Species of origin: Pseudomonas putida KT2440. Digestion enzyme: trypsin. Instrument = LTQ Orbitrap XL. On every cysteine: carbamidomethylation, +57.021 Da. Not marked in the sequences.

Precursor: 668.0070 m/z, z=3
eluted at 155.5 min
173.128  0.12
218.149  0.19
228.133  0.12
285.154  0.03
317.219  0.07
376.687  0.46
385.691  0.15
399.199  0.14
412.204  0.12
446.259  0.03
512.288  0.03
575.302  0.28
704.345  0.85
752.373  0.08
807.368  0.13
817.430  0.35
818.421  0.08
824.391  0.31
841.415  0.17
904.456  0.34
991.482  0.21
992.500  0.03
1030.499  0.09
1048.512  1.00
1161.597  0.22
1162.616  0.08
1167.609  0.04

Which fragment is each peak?
* 218.15 = y2 +AK
* 317.22 = y3 +V
* 446.26 = y4 +E
* 575.30 = y5 +E
* 704.35 = y6 +E
* 817.43 = y7 +I
* 904.46 = y8 +S
* 991.48 = y9 +S
* 1048.51 = y10 +G
* 1161.60 = y11 +L
* 228.13 = b2 +IN
* 285.15 = b3 +G
* 399.20 = b4 +N
* 512.29 = b5 +I
* 841.42 = b9
* 1030.50 = y10-H2O
* 752.37 = b8-H2O
* 824.39 = b9-NH3

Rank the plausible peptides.
INGNIGNSALGSSIEEEVAK [99%]

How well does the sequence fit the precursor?
Taking 668.0078 as the calculated m/z, the error equals -1.1 ppm.

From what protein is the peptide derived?
Phosphomethylpyrimidine synthase (thiC, Q88DA5), residues 229 to 248.

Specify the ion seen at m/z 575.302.
m/z 575.302, ion y5, the last 5 residues (EEVAK), charge 1+.